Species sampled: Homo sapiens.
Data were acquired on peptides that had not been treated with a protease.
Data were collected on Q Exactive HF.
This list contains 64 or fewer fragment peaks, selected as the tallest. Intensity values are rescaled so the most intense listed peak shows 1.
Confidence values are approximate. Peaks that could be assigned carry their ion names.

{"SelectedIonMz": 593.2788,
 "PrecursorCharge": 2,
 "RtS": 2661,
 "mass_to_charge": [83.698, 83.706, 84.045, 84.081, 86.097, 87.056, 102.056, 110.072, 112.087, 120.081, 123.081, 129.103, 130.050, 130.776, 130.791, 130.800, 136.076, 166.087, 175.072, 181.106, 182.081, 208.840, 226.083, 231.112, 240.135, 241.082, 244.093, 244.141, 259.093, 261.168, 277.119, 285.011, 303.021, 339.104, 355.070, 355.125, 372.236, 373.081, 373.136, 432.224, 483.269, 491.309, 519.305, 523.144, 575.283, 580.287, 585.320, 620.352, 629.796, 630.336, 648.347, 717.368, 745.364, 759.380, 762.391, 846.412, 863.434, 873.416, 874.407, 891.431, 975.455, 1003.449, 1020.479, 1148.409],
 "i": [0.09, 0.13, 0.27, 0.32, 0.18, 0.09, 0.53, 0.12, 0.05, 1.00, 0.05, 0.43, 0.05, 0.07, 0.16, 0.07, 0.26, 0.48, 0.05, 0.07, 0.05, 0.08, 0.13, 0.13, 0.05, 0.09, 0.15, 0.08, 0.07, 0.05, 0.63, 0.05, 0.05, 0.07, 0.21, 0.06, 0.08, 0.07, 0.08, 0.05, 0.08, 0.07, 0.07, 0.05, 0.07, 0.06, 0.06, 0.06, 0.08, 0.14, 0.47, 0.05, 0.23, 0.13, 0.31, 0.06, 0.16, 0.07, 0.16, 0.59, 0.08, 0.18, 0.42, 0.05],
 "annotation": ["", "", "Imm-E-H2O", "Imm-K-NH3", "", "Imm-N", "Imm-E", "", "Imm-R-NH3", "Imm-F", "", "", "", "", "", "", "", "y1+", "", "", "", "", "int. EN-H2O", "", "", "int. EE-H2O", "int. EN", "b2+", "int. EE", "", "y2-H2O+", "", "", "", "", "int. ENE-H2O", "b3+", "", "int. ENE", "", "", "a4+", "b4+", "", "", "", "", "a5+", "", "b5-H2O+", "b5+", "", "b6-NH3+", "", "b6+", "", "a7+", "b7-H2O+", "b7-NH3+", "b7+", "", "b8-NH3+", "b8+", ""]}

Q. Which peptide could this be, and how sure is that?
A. RSKFENEEF
Chance of being right: 0.99

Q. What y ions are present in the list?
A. y1.